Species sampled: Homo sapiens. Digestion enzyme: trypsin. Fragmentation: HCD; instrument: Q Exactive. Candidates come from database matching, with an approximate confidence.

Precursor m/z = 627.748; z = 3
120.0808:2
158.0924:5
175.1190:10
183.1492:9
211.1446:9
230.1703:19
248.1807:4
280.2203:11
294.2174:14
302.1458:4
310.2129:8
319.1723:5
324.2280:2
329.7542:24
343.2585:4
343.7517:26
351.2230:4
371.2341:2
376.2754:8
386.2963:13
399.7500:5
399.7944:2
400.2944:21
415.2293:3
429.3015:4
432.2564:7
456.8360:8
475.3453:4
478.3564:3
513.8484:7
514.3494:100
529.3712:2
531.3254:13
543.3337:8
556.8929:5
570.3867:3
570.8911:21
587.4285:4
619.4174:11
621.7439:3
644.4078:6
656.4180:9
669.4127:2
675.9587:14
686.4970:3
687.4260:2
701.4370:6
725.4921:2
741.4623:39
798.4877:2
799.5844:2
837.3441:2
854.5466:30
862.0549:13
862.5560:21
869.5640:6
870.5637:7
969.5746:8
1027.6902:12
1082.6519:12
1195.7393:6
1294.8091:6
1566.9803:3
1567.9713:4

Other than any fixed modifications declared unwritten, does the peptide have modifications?
Yes, this peptide has a TMT 6/10/11-plex tag on the N-terminus and a TMT 6/10/11-plex tag on K1.

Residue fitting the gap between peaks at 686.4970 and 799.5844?
The spacing of 113.0874 matches leucine or isoleucine (L/I), whose residue mass is 113.0841.

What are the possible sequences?
  [TMT6plex]-K[TMT6plex]VILDLPLVIGSR [99%]

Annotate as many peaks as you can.
| m/z | ion |
|---|---|
| 514.3494 | b5++ |
| 741.4623 | y7 |
| 854.5466 | y8 |
| 343.7517 | b2++ |
| 570.8911 | b6++ |
| 400.2944 | b3++ |
| 230.1703 | intact tag |
| 675.9587 | b8++ |
| 294.2174 | b1++ |
| 531.3254 | y5 |
| 1082.6519 | y10 |
| 1027.6902 | b5 |
| 619.4174 | b7++ |
| 175.1190 | y1 |
| 211.1446 | internal LP |
| 183.1492 | internal LP-CO |
| 456.8360 | b4++ |
| 310.2129 | internal PLV |
| 969.5746 | y9 |
| 432.2564 | y4 |
| 644.4078 | y6 |
| 1195.7393 | y11 |
| 1294.8091 | y12 |
| 319.1723 | y3 |
| 158.0924 | y1-NH3 |
| 302.1458 | y3-NH3 |
| 587.4285 | b1 |
| 415.2293 | y4-NH3 |
| 621.7439 | parent-H2O+++ |
| 686.4970 | b2 |
| 799.5844 | b3 |
| 371.2341 | y7++ |
| 324.2280 | internal LPL |
| 725.4921 | b9++ |